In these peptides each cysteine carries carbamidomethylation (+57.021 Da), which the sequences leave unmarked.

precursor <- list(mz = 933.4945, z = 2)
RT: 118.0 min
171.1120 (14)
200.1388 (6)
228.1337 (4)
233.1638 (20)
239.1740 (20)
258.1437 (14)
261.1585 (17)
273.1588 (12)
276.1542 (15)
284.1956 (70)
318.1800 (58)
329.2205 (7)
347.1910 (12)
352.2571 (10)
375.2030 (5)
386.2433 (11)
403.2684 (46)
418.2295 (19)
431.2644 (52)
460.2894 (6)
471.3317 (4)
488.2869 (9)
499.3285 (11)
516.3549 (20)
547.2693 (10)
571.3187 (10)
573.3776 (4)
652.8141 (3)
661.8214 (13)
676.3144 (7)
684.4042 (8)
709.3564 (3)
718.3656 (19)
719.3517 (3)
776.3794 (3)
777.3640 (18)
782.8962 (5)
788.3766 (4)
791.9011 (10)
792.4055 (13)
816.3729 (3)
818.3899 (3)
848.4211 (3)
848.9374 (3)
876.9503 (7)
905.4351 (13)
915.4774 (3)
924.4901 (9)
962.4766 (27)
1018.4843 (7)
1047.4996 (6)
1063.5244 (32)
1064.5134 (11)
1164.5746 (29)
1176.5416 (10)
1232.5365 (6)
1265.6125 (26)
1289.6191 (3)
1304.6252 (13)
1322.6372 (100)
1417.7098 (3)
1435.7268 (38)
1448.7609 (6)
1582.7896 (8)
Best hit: unknown
Measured neutral mass: 1864.974 Da

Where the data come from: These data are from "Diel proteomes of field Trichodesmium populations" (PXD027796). Conditions of this sample: organism: Trichodesmium; material: colonies of mixed morphology; setting: open ocean surface, subtropical Atlantic; extract: SDS protein extract, tryptic digest. The digestion used trypsin. The data come from Q Exactive HF.